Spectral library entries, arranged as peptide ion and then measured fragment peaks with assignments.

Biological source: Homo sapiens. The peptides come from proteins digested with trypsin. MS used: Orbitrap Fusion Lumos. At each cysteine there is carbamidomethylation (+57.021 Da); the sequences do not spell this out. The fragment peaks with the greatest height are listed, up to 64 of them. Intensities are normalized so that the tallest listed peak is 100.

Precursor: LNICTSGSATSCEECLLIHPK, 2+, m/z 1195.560
209.299,10.1
211.107,12.2 <b2-NH3>
228.134,100.0 <b2>
235.119,11.9 <internal-HP>
244.165,46.8 <y2>
341.218,22.7 <b3>
381.224,56.4 <y3>
510.458,12.9
607.392,21.2 <y5>
663.716,11.4
669.218,11.9
714.901,12.2
760.620,12.3
819.563,12.3
861.406,14.6
897.806,12.0
1243.537,13.7
1298.613,16.1 <y10>
1385.648,33.7 <y11>
1486.699,48.2 <y12>
1487.674,15.4
1557.741,39.5 <y13>
1631.650,13.8
1644.768,19.6 <y14>
1701.796,47.1 <y15>
1788.814,25.9 <y16>
1889.855,23.6 <y17>
1902.976,13.4
How sure: firm

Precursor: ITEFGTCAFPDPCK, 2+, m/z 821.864
138.054,4.2
142.122,5.0
147.112,7.5 <y1>
169.132,4.4
175.118,2.7
178.196,16.1
187.143,15.8 <a2>
197.128,34.2 <b2-H2O>
199.108,2.8
203.102,4.2 <internal-TE-CO>
213.085,5.8 <internal-PD>
215.138,12.6 <b2>
225.098,6.5
230.095,3.7 <internal-PC-CO>
231.097,7.6 <internal-TE>
249.123,5.5
258.090,15.8 <internal-PC>
259.107,3.0
299.131,2.8
307.142,10.9 <y2>
313.187,3.7
326.171,30.3 <b3-H2O>
344.185,4.0 <b3>
360.155,3.2 <internal-FPD>
378.165,4.1 <internal-TEF>
379.145,3.6 <internal-CAF>
386.182,3.8 <y3-H2O>
388.217,8.7
390.143,3.9 <internal-GTCA>
399.167,2.9
404.196,100.0 <y3>
406.195,4.2
416.192,2.6
417.176,5.7
518.222,2.9
519.211,7.2
537.212,3.7
616.276,62.4 <y5>
749.300,3.0
763.344,21.9 <y6>
834.381,11.3 <y7>
847.435,2.8
867.388,3.7
896.362,2.7
994.415,14.2 <y8>
1062.549,2.9
1087.588,4.6
1092.530,4.7
1093.534,5.8
1095.462,9.7 <y9>
1115.553,6.8
1116.586,3.3
1134.473,2.8 <y10-H2O>
1152.479,29.4 <y10>
1200.701,3.5
1260.624,2.8
1286.700,4.4
1299.547,15.8 <y11>
1301.534,2.9
1411.578,3.1 <y12-NH3>
1418.700,7.3
1428.600,6.5 <y12>
1529.634,4.8 <y13>
1530.629,4.9 <y13 isotope>
How sure: firm

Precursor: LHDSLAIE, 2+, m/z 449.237
102.055,8.6 <E immonium>
110.071,24.3 <H immonium>
120.080,27.0
129.102,35.6
130.049,17.0 <y1-H2O>
130.086,10.7
134.868,3.5
136.075,33.3
147.112,9.1
148.050,4.9
148.060,53.6 <y1>
157.133,5.1
159.092,4.2
164.956,3.9
175.119,9.6
181.720,3.9
184.759,3.9
213.912,4.5
214.807,4.0
220.635,5.4
235.107,56.2
251.149,15.1 <b2>
253.093,9.1
254.479,4.9
261.145,8.0 <y2>
263.102,28.7
264.446,4.7
265.118,11.1
269.160,38.0
290.144,9.6
333.194,9.4
340.128,5.3
343.337,5.5
366.176,9.2 <b3>
392.734,8.3
397.206,6.1
440.261,36.0
453.207,12.3 <b4>
458.234,6.8
459.264,6.8
484.680,5.2
520.287,7.8
524.247,13.8
537.313,100.0
541.339,6.8
542.336,15.4
548.279,10.0 <b5-H2O>
566.292,16.8 <b5>
606.334,19.1
609.333,11.1 <a6>
619.318,8.9 <b6-H2O>
636.379,7.5
637.328,56.4 <b6>
655.420,13.8
670.370,6.5
778.405,6.0
784.463,8.0
882.847,4.7
How sure: firm